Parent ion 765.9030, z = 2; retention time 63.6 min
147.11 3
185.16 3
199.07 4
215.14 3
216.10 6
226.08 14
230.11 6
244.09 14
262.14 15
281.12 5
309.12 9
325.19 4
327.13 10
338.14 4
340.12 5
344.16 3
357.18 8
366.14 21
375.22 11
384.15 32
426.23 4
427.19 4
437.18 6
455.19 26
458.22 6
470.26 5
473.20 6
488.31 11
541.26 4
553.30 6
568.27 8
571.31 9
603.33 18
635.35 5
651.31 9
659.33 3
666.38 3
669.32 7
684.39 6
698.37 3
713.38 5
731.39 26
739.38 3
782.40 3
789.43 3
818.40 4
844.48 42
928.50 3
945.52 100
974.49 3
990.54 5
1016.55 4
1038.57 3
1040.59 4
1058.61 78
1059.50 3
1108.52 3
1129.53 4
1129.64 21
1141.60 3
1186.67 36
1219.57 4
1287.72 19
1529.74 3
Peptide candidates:
#1 ENTGALTIQDLIDK, 0.99
Modifications: none | Formula: C65H111N17O25 | Theoretical neutral mass: 1529.7937 Da | Error: -1.5 ppm | Intensity explained: 78% | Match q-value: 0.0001 | Stretches of unproven order: E1-N2
Fragment matches: 945.52 (y8), 1058.61 (y9), 844.48 (y7), 1186.67 (y11), 384.15 (b4-H2O), 731.39 (y6), 455.19 (b5-H2O), 1129.64 (y10), 1287.72 (y12), 603.33 (y5), 262.14 (y2), 226.08 (b2-H2O), 244.09 (b2), 488.31 (y4), 375.22 (y3), 327.13 (b3-H2O), 357.18 (IQD internal), 568.27 (b6-H2O), 669.32 (b7-H2O), 230.11 (TGA internal), 458.22 (TIQD internal), 473.20 (b5), 216.10 (a2), 713.38 (y6-H2O), 635.35 (y12-H2O++), 470.26 (IQDL internal), 1040.59 (y9-H2O), 344.16 (NTGA internal), 928.50 (y8-NH3), 782.40 (b8-H2O), 215.14 (LT internal), 147.11 (y1)

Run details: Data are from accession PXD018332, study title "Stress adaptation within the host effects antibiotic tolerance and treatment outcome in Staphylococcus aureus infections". The analysed material came from Staphylococcus aureus. The study asks how host-mediated stress (acidic pH, neutrophils, murine abscesses) and antibiotic treatment promote antibiotic-tolerant persisters in Staphylococcus aureus. Proteomics of insoluble protein fractions was used to link protein aggregation with dormancy and regrowth. Digestion enzyme: trypsin. The mass spectrometer was Q Exactive.